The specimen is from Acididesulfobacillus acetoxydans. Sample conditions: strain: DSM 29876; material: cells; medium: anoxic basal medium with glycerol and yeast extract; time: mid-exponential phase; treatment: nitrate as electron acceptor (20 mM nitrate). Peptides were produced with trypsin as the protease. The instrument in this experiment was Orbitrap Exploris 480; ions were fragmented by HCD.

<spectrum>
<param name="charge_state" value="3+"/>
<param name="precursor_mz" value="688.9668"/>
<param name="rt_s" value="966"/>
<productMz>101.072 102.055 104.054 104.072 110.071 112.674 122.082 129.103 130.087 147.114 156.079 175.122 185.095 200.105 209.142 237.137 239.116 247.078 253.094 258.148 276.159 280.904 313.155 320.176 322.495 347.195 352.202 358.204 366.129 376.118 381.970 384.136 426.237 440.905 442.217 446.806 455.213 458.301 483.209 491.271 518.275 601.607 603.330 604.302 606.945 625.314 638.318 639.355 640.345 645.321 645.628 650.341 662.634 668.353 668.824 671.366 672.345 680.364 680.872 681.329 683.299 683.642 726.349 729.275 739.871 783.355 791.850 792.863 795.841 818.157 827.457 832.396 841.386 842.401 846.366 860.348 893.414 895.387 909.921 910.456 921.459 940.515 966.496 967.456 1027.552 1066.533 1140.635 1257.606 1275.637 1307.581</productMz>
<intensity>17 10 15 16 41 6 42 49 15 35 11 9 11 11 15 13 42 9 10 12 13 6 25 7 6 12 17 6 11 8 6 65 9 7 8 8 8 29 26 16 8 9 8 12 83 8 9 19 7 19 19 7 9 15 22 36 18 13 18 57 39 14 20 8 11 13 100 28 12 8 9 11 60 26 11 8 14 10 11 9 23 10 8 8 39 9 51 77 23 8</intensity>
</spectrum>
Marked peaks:
mz,ion
791.850,y(13)++
606.945,y(15)+++
384.136,b(3)
841.386,y(14)++
129.103,y(1)-H2O
110.071,Imm-H
683.299,p-NH3+++
147.114,y(1)
483.209,b(4)
668.824,y(11)++
101.072,Imm-Q
130.087,y(1)-NH3
104.054,Imm-M
276.159,y(2)
795.841,b(13)++
347.195,y(3)
604.302,y(10)++
258.148,y(2)-H2O
832.396,y(14)-H2O++
909.921,y(15)++
366.129,b(3)-H2O
102.055,Imm-E
895.387,b(15)++
247.078,b(2)
729.275,b(6)
455.213,a(4)
Top hit: MDHVMDEMSRTEQQAEK (0.99)
Precursor error: +3.6 ppm; Bond coverage: 9 of 16; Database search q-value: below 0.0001; Protein match: Methyl-accepting chemotaxis (MCP) signaling domain protein (DEACI_0269, A0A8S0VVJ5); Position in protein: 326-342; Protein's organism: Acididesulfobacillus acetoxydans; Measured neutral mass: 2063.879 Da; Order taken from the database: M1-D2, M5-D6, M8-Q13